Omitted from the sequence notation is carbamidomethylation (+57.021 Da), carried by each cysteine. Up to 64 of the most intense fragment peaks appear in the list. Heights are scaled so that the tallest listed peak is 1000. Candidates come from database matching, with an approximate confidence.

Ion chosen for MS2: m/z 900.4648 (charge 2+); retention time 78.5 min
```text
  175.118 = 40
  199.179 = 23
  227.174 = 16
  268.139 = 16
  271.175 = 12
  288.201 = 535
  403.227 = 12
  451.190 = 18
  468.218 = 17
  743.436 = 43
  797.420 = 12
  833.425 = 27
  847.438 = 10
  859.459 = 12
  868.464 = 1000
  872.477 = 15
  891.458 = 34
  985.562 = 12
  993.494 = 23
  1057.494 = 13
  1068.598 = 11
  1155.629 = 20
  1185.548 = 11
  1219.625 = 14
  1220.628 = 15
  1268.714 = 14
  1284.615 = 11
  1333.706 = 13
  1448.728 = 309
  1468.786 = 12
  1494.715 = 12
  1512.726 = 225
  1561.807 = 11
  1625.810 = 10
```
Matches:
1. [Glu->pyro-Glu]-ERAEISM[Oxidation]LEGAVLDIR: 0.65
Peaks accounted for:
175.12: y1
268.14: b2
271.18: y2-NH3
288.20: y2
403.23: y3
451.19: b4-NH3
468.22: b4
743.44: y7
868.46: precursor-CH4SO^2
872.48: y8
891.46: precursor-H2O^2
985.56: y9
993.49: b9-CH4SO
1057.49: b9
1068.60: y10-CH4SO
1155.63: y11-CH4SO
1185.55: b11
1219.63: y11
1220.63: y11+i
1268.71: y12-CH4SO
1284.62: b12
1333.71: b13-CH4SO
1448.73: b14-CH4SO
1468.79: y14-CH4SO
1494.72: b14-H2O
1512.73: b14
1561.81: b15-CH4SO
1625.81: b15

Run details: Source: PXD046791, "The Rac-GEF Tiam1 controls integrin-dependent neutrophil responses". Sample: Mus musculus. Proteins were cut into peptides with trypsin. Spectra from Orbitrap Fusion Lumos, fragmentation method HCD.